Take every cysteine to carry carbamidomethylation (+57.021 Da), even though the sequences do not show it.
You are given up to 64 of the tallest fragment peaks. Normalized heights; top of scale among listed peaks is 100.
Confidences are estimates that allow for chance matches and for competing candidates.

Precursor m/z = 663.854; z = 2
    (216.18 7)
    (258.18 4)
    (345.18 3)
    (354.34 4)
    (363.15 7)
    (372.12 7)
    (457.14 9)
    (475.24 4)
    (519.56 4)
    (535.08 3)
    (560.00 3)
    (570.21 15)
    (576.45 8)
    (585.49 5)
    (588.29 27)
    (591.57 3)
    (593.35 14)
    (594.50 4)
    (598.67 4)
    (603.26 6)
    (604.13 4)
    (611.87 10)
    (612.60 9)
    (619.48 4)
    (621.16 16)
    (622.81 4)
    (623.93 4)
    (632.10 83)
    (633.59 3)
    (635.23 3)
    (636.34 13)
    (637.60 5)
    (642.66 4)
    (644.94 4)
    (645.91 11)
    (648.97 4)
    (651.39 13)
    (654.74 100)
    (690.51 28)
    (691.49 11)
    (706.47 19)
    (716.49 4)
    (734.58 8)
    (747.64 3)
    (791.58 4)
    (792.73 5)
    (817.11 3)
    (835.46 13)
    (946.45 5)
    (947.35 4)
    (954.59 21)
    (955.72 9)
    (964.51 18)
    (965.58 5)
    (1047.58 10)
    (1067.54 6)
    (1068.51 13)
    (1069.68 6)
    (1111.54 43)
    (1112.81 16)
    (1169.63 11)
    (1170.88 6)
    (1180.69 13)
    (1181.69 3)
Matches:
#1 SKFEELSM[Oxidation]VLK: 0.99
Molecular formula: C59H99N13O19S | Explained intensity: 41% | Backbone bonds with an ion: 7 of 10 | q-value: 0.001 | Termini: one end was not made by the enzyme | Stretches of unproven order: S1-K2, S7-V9
Fragment assignments: 216.18 [b2], 345.18 [b3-H2O], 363.15 [b3], 475.24 [b4-NH3], 593.35 [y5], 594.50 [y5 13C], 603.26 [b5-H2O], 621.16 [b5], 654.74 [p-H2O^2+], 706.47 [y6], 716.49 [b6-H2O], 835.46 [y7], 946.45 [y8-H2O], 947.35 [y8-H2O 13C], 964.51 [y8], 965.58 [y8 13C], 1067.54 [b9], 1111.54 [y9], 1180.69 [b10], 1181.69 [b10 13C]

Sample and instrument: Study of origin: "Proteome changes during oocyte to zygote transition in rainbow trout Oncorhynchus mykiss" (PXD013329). Species: Oncorhynchus mykiss. Conditions of this sample: material: egg; extract: 1% SDS lysate, in-gel trypsin digest. enzyme=trypsin. Precursors were fragmented using CID; instrument: LTQ Orbitrap Elite. Fragments were measured at unit resolution, so match them within 0.5 m/z.